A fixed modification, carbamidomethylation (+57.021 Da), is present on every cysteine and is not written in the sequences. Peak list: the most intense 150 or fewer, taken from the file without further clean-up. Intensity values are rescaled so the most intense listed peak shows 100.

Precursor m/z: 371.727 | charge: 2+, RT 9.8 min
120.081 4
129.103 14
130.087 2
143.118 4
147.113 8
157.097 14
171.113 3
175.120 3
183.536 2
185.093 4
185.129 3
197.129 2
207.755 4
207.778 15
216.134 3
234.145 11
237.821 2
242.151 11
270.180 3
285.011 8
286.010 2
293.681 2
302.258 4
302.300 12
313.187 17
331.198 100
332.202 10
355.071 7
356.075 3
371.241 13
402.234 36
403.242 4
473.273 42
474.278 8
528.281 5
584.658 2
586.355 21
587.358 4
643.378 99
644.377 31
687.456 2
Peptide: VGLAAPSK (99%)
Modified residues: none
Formula: C33H59N9O10
Monoisotopic mass: 741.4385 Da
Backbone bonds with an ion: 7 of 7
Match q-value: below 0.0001
Source protein: Periaxin (PRX, Q9BXM0)
Organism: Homo sapiens
Order taken from the database: none
Matched peaks: 147.113 is y1 | 234.145 is y2 | 331.198 is y3 | 402.234 is y4 | 473.273 is y5 | 586.355 is y6 | 293.681 is y6²⁺ | 643.378 is y7 | 157.097 is b2 | 270.180 is b3 | 130.087 is y1-NH3 | 216.134 is y2-H2O | 313.187 is y3-H2O | 129.103 is a2 | 143.118 is int. GL-CO | 171.113 is int. GL | 185.093 is int. PS | 185.129 is int. LA | 242.151 is int. GLA | 332.202 is y3 13C | 474.278 is y5 13C | 587.358 is y6 13C | 644.377 is y7 13C

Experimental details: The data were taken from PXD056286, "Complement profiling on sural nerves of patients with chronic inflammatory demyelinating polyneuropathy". Sample origin: Homo sapiens. Recorded for this sample: material: sural nerve. The digesting enzyme was trypsin. Acquisition details: instrument Q Exactive HF, fragmentation HCD.